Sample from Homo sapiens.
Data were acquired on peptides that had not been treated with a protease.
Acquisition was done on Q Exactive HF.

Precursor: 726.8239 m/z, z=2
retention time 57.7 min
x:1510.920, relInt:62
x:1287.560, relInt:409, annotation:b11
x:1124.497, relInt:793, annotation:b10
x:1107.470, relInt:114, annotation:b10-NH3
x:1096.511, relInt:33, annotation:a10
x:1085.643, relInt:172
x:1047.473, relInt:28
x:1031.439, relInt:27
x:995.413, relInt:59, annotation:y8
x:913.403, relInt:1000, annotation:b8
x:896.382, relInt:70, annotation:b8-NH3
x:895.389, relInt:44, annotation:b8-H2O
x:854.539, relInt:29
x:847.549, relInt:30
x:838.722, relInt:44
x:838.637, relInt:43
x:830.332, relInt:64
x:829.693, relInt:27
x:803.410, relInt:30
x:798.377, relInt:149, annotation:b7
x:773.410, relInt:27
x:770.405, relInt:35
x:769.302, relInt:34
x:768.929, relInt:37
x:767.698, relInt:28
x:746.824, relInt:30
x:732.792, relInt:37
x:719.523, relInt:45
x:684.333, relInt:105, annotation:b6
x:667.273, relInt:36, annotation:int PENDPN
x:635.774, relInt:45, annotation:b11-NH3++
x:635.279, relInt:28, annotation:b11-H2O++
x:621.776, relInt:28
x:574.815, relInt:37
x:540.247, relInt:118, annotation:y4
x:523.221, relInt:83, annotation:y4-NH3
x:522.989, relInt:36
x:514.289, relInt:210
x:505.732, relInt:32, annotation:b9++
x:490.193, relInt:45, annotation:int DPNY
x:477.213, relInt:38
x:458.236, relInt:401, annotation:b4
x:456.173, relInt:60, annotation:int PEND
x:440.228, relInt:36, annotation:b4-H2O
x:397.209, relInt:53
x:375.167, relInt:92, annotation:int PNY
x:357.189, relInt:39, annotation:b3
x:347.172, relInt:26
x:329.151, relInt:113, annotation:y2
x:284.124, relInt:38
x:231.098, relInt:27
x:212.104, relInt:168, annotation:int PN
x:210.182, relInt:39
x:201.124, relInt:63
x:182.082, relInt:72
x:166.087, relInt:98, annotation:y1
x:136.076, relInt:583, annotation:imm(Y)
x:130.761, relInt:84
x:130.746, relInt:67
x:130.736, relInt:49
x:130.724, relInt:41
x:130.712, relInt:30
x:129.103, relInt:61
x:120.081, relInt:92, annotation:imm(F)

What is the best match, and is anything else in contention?
REATPENDPNYF - very strong, 99%

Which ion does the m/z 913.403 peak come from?
m/z 913.403 is b8: the first 8 residues (REATPEND), charge 1+.